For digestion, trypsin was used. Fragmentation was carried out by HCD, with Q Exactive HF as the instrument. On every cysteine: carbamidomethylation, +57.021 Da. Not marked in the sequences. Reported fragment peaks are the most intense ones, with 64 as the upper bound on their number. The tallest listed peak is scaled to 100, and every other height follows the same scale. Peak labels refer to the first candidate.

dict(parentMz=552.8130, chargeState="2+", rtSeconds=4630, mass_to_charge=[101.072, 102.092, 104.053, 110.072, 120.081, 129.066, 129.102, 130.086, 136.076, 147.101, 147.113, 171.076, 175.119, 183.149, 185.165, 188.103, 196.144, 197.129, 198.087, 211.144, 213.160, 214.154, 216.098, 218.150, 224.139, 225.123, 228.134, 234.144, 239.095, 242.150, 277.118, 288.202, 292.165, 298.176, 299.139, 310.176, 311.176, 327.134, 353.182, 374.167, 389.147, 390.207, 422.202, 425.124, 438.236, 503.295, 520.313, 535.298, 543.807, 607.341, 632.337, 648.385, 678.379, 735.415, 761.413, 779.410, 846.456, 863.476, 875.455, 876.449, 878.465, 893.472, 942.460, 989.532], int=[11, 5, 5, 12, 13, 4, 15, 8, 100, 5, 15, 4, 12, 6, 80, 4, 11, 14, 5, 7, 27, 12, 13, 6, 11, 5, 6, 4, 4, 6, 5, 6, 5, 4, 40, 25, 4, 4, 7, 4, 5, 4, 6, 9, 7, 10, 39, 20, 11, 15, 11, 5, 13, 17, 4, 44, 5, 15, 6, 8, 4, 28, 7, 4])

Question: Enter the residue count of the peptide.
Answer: Number of residues: 10.

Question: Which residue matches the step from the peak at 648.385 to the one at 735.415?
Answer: That is a gap of 87.030, so it matches serine (S) (residue mass 87.032).

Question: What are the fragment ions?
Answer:
a1: 101.07
imm(F): 120.08
y1: 175.12
a2: 214.15
b2-H2O: 224.14
b2-NH3: 225.12
b2: 242.15
b3-NH3: 353.18
y5: 535.30
precursor-H2O(2+): 543.81
y6: 648.39
y7: 735.42
y8-NH3: 846.46
y8: 863.48

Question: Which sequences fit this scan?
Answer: QLQSLGFGVR (0.99)